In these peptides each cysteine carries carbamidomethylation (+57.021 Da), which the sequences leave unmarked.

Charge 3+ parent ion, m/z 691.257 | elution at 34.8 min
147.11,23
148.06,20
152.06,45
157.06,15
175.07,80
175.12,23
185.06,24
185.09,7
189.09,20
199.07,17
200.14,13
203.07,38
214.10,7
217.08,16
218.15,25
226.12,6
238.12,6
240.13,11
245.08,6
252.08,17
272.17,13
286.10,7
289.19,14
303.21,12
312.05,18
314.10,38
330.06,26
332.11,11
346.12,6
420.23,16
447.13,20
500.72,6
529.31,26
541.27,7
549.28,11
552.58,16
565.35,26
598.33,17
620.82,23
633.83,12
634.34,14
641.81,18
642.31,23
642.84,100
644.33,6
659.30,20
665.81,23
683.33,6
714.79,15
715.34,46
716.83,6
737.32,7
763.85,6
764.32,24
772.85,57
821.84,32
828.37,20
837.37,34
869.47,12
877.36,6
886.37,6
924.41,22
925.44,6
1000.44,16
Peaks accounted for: {"147.11": "y(1) +K", "218.15": "y(2) +A", "289.19": "y(3) +A", "420.23": "y(4) +M", "549.28": "y(5) +E", "203.07": "b(2) +DS", "332.11": "b(3) +E", "447.13": "b(4) +D", "200.14": "y(2)-18", "714.79": "y(12)-98(2+)", "764.32": "y(13)-98(2+)", "821.84": "y(14)-98(2+)", "886.37": "y(15)-98(2+)", "185.06": "b(2)-18", "314.10": "b(3)-18", "175.07": "a(2)"}
Possible identities:
1. DSEDVS[+79.9663]ERDS[+79.9663]DKEMAAK	99%
Cleavages seen: 8 of 16 | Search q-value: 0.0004 | Neutral mass: 2070.749 Da | Order not shown by the fragments: D1-S2, V5-K12

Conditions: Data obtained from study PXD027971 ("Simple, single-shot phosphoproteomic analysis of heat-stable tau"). The study's record names Macaca mulatta and Rattus norvegicus. Sample conditions: material: dorsolateral prefrontal cortex; time: 7 years of age; age group: young; extract: heat-stable fraction, TiO2 phosphopeptide enrichment. enzyme=trypsin. The mass spectrometer was Q Exactive.